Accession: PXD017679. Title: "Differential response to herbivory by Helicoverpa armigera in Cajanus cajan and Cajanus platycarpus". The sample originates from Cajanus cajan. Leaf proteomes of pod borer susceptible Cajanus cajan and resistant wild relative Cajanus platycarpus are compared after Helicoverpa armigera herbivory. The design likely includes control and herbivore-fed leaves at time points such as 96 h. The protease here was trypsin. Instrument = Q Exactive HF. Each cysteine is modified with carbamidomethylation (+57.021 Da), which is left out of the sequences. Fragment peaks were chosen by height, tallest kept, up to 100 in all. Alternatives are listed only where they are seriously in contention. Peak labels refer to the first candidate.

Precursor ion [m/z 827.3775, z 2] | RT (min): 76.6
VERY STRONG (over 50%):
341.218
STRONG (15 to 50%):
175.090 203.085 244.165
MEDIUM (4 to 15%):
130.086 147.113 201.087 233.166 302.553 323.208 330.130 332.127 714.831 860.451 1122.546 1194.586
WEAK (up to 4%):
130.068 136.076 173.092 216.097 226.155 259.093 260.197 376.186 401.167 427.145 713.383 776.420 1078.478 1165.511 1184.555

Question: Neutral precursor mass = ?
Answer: Multiplying (m/z − 1.00728) by 2 gives a neutral mass of 1652.740 Da.

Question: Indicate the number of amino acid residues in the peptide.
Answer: The peptide is 15 residues long.

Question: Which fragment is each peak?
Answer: 341.218 (y3), 244.165 (y2), 203.085 (b2), 175.090 (a2), 147.113 (y1), 332.127 (b3), 201.087 (internal-AE), 860.451 (y8), 330.130 (internal-AEE), 323.208 (y3-H2O), 130.086 (y1-NH3), 1122.546 (y10), 226.155 (y2-H2O), 713.383 (y7), 259.093 (internal-EE), 173.092 (internal-AE-CO), 401.167 (internal-AEEA)

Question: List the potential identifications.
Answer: MAEEADFFGDTVPPK 99%

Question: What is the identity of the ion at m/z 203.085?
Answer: m/z 203.085: b2, the first 2 residues (MA), charge 1+.

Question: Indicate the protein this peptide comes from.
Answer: Phosphotransferase (KK1_023826, A0A151TKA3), residues 334 to 348 (shared; other genes: 1).

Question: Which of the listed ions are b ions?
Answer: b2 and b3.

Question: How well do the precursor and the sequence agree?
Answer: Expected m/z 827.3769; deviation +0.7 ppm.